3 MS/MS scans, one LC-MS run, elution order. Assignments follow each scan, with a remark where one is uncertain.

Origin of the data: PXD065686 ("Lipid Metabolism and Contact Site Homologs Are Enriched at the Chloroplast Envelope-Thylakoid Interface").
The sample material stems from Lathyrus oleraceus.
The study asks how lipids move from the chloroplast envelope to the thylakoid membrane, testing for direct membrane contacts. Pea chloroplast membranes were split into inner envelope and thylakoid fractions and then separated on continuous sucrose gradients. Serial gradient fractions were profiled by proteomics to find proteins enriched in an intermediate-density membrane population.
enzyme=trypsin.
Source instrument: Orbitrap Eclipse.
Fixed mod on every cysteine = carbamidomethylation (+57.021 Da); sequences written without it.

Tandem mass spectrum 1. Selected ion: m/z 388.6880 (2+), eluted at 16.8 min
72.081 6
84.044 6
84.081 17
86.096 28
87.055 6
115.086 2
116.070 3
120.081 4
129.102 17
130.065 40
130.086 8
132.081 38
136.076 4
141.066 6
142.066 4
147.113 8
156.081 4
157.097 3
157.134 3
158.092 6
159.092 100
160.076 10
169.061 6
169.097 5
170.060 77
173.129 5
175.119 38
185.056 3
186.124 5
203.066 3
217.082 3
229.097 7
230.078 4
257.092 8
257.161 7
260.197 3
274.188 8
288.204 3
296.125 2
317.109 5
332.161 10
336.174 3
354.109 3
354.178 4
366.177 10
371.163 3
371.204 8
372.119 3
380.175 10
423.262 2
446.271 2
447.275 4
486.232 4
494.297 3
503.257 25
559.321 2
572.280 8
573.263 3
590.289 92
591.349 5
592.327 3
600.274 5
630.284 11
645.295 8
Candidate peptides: none found

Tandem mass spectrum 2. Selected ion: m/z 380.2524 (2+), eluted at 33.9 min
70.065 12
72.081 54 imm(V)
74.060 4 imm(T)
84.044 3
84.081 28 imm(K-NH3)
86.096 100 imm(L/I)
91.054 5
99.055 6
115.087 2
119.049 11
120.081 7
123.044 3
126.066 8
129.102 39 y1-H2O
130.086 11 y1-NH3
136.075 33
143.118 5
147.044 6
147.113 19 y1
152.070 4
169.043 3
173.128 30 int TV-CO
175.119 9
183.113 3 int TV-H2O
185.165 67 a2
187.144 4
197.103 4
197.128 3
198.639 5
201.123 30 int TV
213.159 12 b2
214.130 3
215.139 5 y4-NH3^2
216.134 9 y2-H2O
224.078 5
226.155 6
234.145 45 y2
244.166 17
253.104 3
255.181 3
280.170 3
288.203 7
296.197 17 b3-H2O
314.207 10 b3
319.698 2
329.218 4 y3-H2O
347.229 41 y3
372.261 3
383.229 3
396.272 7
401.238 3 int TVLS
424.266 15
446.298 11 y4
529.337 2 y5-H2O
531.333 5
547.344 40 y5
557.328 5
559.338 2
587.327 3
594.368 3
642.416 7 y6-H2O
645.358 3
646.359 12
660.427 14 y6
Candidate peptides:
1) VLTVLSK (confidence 95%)
Chemical formula: C35H66N8O10

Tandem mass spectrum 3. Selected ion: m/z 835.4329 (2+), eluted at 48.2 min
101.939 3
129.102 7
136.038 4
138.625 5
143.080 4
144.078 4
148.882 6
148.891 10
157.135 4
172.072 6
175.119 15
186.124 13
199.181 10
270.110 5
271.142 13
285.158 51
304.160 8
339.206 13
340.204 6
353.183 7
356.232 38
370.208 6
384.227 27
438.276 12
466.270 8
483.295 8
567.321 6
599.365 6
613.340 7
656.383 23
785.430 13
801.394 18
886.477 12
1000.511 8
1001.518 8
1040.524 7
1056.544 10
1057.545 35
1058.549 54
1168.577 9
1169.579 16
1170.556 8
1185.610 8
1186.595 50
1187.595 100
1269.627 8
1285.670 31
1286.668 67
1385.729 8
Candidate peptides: no peptide assigned